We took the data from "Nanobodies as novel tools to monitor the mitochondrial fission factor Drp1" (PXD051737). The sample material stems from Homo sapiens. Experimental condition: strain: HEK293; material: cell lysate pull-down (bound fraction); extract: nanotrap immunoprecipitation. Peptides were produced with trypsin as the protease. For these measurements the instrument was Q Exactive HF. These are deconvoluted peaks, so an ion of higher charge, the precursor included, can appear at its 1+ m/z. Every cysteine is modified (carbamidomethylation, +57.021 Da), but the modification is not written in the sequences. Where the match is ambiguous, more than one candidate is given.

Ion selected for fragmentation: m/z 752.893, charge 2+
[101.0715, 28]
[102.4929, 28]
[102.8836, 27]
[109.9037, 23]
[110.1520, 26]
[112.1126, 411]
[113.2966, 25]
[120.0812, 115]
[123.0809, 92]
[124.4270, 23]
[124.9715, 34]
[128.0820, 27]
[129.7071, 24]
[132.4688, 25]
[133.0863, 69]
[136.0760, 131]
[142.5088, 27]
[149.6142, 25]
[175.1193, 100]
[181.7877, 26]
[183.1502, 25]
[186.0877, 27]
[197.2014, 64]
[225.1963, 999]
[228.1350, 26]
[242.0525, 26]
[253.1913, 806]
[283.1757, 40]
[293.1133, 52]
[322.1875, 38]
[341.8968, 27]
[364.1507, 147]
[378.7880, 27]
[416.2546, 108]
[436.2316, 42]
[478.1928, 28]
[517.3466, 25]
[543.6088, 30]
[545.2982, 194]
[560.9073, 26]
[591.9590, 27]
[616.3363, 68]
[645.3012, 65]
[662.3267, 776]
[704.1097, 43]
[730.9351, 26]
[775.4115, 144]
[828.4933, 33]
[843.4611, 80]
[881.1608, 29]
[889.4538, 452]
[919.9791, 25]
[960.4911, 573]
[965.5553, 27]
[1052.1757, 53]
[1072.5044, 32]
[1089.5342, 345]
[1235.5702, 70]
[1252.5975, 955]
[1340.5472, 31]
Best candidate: [+26.0157]-LLYEANLPENFR [0.85]
PTMs: an acetaldehyde adduct on the N-terminus; Matched intensity: 86%; Bond coverage: 9 of 11; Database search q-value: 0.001; From protein: Stromal membrane-associated protein 1 (SMAP1, Q8IYB5); Organism: Homo sapiens; Order not shown by the fragments: L1-L2, P8-E9
Fragment assignments: {"225.20": "a2", "1252.60": "y10", "253.19": "b2", "662.33": "y5", "960.49": "y8", "889.45": "y7", "112.11": "a1", "1089.53": "y9", "545.30": "b4", "364.15": "int. YEA", "775.41": "y6", "136.08": "Imm-Y", "120.08": "Imm-F", "416.25": "b3", "175.12": "y1", "843.46": "b7", "1235.57": "y10-NH3", "616.34": "b5", "645.30": "y5-NH3", "293.11": "int. YE", "436.23": "y3", "322.19": "y2", "1072.50": "y9-NH3", "478.19": "int. YEAN", "186.09": "int. AN", "228.14": "int. NL"}